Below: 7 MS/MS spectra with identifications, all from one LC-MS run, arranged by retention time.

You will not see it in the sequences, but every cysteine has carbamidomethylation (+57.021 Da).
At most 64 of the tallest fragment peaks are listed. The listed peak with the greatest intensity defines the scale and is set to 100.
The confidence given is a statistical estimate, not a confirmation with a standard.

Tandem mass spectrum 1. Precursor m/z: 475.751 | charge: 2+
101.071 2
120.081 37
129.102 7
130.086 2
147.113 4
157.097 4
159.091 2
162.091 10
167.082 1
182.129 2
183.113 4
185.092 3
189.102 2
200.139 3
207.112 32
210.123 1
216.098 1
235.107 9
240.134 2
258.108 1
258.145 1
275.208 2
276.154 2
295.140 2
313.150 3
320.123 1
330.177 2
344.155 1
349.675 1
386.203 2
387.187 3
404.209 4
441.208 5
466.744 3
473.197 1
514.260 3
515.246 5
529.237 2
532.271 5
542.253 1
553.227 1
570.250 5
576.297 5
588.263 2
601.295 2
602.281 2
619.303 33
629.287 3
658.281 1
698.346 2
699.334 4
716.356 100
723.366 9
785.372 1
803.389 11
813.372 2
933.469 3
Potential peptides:
- QVFGDEKK - 98%
Elemental formula: C42H67N11O14 | Explained intensity: 22% | Residues whose order the peaks leave open: Q1-V2, G4-E6
Fragment annotation: 147.113 is y1 +K | 275.208 is y2 +K | 576.297 is y5 +GDE | 723.366 is y6 +F | 129.102 is y1-H2O | 130.086 is y1-NH3 | 210.123 is b2-H2O | 529.237 is b5-H2O | 658.281 is b6-H2O | 101.071 is a1 | 200.139 is a2 | 466.744 is prec-H2O^2 | 120.081 is immonium F

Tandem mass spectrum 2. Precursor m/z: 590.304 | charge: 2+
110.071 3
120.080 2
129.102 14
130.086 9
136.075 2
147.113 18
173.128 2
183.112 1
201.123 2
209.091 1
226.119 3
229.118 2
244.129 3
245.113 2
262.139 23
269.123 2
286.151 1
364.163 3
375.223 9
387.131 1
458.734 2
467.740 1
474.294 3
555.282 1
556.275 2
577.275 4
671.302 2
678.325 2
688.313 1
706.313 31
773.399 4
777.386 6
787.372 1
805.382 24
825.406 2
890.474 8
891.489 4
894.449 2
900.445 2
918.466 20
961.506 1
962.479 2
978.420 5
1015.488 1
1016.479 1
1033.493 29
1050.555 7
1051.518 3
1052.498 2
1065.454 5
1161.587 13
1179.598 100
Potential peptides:
- ERYQEVLDK - 99%
Elemental formula: C51H82N14O18 | Explained intensity: 82% | Residues whose order the peaks leave open: Y3-Q4
Fragment annotation: 147.113 is y1 +K | 262.139 is y2 +D | 375.223 is y3 +L | 474.294 is y4 +V | 894.449 is y7 +YQE | 1050.555 is y8 +R | 286.151 is b2 +ER | 577.275 is b4 +YQ | 706.313 is b5 +E | 805.382 is b6 +V | 918.466 is b7 +L | 1033.493 is b8 +D | 129.102 is y1-H2O | 130.086 is y1-NH3 | 244.129 is y2-H2O | 245.113 is y2-NH3 | 269.123 is b2-NH3 | 787.372 is b6-H2O | 1015.488 is b8-H2O | 777.386 is a6 | 890.474 is a7 | 1179.598 is prec | 201.123 is internal EV-CO | 229.118 is internal EV | 136.075 is immonium Y

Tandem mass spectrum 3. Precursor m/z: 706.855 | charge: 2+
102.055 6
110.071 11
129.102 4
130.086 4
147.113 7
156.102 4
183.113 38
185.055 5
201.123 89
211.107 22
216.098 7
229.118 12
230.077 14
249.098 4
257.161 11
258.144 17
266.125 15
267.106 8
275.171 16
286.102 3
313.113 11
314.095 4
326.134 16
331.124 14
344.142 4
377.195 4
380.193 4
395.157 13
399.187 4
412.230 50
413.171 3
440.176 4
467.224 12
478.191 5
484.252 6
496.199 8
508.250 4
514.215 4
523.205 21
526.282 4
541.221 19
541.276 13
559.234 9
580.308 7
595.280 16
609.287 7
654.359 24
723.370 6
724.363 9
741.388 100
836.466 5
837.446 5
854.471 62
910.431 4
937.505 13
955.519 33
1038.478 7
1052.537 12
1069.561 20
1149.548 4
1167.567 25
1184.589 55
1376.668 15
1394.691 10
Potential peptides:
- EVDNTLSLEHQK - 99%
Elemental formula: C59H97N17O23 | Explained intensity: 80% | Residues whose order the peaks leave open: E1-V2
Fragment annotation: 147.113 is y1 +K | 275.171 is y2 +Q | 412.230 is y3 +H | 541.276 is y4 +E | 654.359 is y5 +L | 741.388 is y6 +S | 854.471 is y7 +L | 955.519 is y8 +T | 1069.561 is y9 +N | 1184.589 is y10 +D | 229.118 is b2 +EV | 344.142 is b3 +D | 559.234 is b5 +NT | 129.102 is y1-H2O | 130.086 is y1-NH3 | 257.161 is y2-H2O | 258.144 is y2-NH3 | 724.363 is y6-NH3 | 836.466 is y7-H2O | 837.446 is y7-NH3 | 937.505 is y8-H2O | 1052.537 is y9-NH3 | 526.282 is y9-H2O^2 | 1167.567 is y10-NH3 | 211.107 is b2-H2O | 326.134 is b3-H2O | 440.176 is b4-H2O | 541.221 is b5-H2O | 102.055 is a1 | 201.123 is a2 | 216.098 is internal NT | 230.077 is internal DN | 249.098 is internal EH-H2O | 266.125 is internal HQ | 267.106 is internal EH | 313.113 is internal DNT-H2O | 331.124 is internal DNT | 380.193 is internal LEH | 467.224 is internal SLEH | 508.250 is internal LEHQ | 110.071 is immonium H

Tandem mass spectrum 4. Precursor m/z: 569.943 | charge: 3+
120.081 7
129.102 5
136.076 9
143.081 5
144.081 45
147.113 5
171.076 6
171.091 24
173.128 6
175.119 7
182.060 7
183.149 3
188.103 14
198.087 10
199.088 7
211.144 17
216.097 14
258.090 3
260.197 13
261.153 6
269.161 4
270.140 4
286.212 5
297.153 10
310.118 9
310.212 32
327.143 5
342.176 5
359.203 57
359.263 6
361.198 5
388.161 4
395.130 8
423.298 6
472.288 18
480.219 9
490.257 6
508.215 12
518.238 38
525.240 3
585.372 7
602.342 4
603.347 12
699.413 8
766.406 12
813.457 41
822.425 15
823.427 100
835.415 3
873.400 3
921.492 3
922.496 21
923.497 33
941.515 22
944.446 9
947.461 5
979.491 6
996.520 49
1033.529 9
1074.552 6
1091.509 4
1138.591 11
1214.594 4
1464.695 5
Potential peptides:
- SGVYSHLEAFVPCNK - 90%
Elemental formula: C76H114N20O23S | Explained intensity: 11% | Residues whose order the peaks leave open: S1-V3, Y4-S5, H6-E8, P12-C13
Fragment annotation: 147.113 is y1 +K | 261.153 is y2 +N | 518.238 is y4 +PC | 835.415 is y7 +AFV | 1214.594 is y10 +HLE | 1464.695 is y12 +YS | 873.400 is b8 | 944.446 is b9 +A | 1091.509 is b10 +F | 129.102 is y1-H2O | 120.081 is immonium F | 136.076 is immonium Y

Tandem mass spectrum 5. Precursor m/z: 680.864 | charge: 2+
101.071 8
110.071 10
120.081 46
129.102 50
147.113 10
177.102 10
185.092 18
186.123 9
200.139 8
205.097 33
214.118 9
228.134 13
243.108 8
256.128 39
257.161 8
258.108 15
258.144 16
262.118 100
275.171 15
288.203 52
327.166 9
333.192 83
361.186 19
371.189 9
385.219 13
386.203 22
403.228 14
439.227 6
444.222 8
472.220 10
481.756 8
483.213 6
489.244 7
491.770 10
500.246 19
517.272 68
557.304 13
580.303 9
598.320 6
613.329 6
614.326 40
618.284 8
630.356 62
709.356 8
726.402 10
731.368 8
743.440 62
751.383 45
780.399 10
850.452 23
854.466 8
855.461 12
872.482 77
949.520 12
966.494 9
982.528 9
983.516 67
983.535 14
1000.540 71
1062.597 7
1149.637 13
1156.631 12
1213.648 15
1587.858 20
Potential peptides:
- FGGVQELLNQQK - 99%
Elemental formula: C60H97N17O19 | Explained intensity: 72% | Residues whose order the peaks leave open: none
Fragment annotation: 147.113 is y1 +K | 275.171 is y2 +Q | 403.228 is y3 +Q | 517.272 is y4 +N | 630.356 is y5 +L | 743.440 is y6 +L | 872.482 is y7 +E | 1000.540 is y8 +Q | 1156.631 is y10 +GV | 1213.648 is y11 +G | 205.097 is b2 +FG | 262.118 is b3 +G | 361.186 is b4 +V | 489.244 is b5 +Q | 618.284 is b6 +E | 731.368 is b7 +L | 129.102 is y1-H2O | 257.161 is y2-H2O | 258.144 is y2-NH3 | 385.219 is y3-H2O | 386.203 is y3-NH3 | 500.246 is y4-NH3 | 613.329 is y5-NH3 | 854.466 is y7-H2O | 855.461 is y7-NH3 | 982.528 is y8-H2O | 983.516 is y8-NH3 | 491.770 is y8-H2O^2 | 598.320 is y11-H2O^2 | 472.220 is b5-NH3 | 177.102 is a2 | 333.192 is a4 | 200.139 is internal VQ-CO | 214.118 is internal GGV | 228.134 is internal VQ | 243.108 is internal NQ | 258.108 is internal QE | 371.189 is internal QEL | 101.071 is immonium Q | 120.081 is immonium F

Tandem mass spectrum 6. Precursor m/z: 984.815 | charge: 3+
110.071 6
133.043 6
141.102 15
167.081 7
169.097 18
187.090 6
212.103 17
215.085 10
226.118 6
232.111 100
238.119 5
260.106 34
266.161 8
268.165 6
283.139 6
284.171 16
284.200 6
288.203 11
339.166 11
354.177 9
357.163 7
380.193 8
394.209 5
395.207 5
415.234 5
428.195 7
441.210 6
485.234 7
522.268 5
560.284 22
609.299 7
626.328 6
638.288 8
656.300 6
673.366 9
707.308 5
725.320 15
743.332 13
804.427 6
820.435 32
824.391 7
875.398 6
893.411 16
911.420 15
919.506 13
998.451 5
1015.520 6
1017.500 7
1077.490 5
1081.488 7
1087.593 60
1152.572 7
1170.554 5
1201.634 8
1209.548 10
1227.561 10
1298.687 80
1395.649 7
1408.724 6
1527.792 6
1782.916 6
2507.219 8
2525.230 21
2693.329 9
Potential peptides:
- CVPAPGAGASGGTSPSATQPNPAVFIFEHK - 90%
Elemental formula: C130H198N36O41S | Explained intensity: 71% | Residues whose order the peaks leave open: C1-V2, P5-S14, P15-A17, T18-Q19, P22-A23, F27-E28, H29-K30
Fragment annotation: 284.171 is y2 +HK | 560.284 is y4 +FE | 673.366 is y5 +I | 820.435 is y6 +F | 919.506 is y7 +V | 1087.593 is y9 +PA | 1201.634 is y10 +N | 1298.687 is y11 +P | 1527.792 is y13 +TQ | 1782.916 is y16 +PSA | 2525.230 is y26 | 2693.329 is y28 +PA | 260.106 is b2 +CV | 357.163 is b3 +P | 428.195 is b4 +A | 266.161 is y2-H2O | 395.207 is y3-H2O | 1408.724 is y12-H2O | 2507.219 is y26-H2O | 133.043 is a1 | 232.111 is a2 | 141.102 is internal PA-CO | 169.097 is internal PA | 212.103 is internal PN | 226.118 is internal QP | 268.165 is internal VPA | 283.139 is internal NPA | 354.177 is internal PGAGA | 380.193 is internal PNPA | 394.209 is internal PAPGA | 415.234 is internal PAVF | 441.210 is internal TQPN | 485.234 is internal PSATQ | 626.328 is internal PNPAVF | 110.071 is immonium H

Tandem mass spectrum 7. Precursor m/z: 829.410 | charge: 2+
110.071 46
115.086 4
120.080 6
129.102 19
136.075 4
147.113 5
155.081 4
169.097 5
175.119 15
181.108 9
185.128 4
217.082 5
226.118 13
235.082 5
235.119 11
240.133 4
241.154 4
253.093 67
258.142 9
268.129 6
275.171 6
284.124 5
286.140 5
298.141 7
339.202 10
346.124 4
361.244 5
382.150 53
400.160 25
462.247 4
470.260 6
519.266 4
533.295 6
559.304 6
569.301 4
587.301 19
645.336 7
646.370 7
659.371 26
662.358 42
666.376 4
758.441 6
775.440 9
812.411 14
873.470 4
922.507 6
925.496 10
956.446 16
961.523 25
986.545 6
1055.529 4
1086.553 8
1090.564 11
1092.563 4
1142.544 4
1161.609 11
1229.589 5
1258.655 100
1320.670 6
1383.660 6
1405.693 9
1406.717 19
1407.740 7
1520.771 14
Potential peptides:
- HDFPAEWIPATFAR - 99%
Elemental formula: C79H108N20O20 | Explained intensity: 54% | Residues whose order the peaks leave open: H1-D2, P9-A13
Fragment annotation: 175.119 is y1 +R | 662.358 is y6 | 775.440 is y7 +I | 961.523 is y8 +W | 1090.564 is y9 +E | 1161.609 is y10 +A | 1258.655 is y11 +P | 253.093 is b2 +HD | 400.160 is b3 +F | 645.336 is y6-NH3 | 235.082 is b2-H2O | 382.150 is b3-H2O | 169.097 is internal PA | 298.141 is internal PAE | 110.071 is immonium H | 120.080 is immonium F

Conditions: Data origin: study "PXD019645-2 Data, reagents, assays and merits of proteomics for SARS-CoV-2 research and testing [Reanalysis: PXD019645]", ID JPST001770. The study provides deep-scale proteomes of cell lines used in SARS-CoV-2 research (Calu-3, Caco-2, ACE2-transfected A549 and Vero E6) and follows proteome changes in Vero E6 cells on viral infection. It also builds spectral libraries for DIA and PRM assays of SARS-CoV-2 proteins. Proteins were cut into peptides with trypsin. Data were collected on Orbitrap Fusion Lumos.